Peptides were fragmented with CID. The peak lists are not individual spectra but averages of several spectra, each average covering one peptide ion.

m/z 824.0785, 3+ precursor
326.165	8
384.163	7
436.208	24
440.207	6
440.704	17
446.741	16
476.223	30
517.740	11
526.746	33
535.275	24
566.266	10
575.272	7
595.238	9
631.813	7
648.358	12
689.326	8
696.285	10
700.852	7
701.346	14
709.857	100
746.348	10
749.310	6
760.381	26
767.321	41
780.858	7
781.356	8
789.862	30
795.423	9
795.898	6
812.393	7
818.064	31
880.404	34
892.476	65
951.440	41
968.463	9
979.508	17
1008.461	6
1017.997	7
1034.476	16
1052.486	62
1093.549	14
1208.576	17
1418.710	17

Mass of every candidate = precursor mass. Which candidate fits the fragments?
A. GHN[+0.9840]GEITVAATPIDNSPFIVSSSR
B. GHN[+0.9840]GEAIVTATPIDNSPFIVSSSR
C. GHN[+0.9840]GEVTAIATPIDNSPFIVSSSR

Answer: C

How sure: 99%
Annotation:
| m/z | ion |
|---|---|
| 326.17 | internal PID |
| 384.16 | b_8²⁺ |
| 436.21 | y_4 |
| 440.21 | internal PIDN |
| 440.70 | b_9²⁺ |
| 446.74 | y_8²⁺ |
| 476.22 | b_10²⁺ |
| 517.74 | b_11-H2O²⁺ |
| 526.75 | b_11²⁺ |
| 535.28 | y_5 |
| 566.27 | b_12-H2O²⁺ |
| 575.27 | b_12²⁺ |
| 595.24 | b_6 |
| 631.81 | b_13²⁺ |
| 648.36 | y_6 |
| 689.33 | b_14²⁺ |
| 696.29 | b_7 |
| 700.85 | y_13-H2O²⁺ |
| 701.35 | y_13-NH3²⁺ |
| 709.86 | y_13²⁺ |
| 746.35 | b_15²⁺ |
| 749.31 | b_8-H2O |
| 760.38 | y_14²⁺ |
| 767.32 | b_8 |
| 780.86 | b_16-H2O²⁺ |
| 781.36 | b_16-NH3²⁺ |
| 789.86 | b_16²⁺ |
| 795.42 | y_7 |
| 795.90 | y_15²⁺ |
| 818.06 | p-H2O³⁺ |
| 880.40 | b_9 |
| 892.48 | y_8 |
| 951.44 | b_10 |
| 968.46 | b_19²⁺ |
| 979.51 | y_9 |
| 1018.00 | b_20²⁺ |
| 1034.48 | b_11-H2O |
| 1052.49 | b_11 |
| 1093.55 | y_10 |
| 1208.58 | y_11 |
| 1418.71 | y_13 |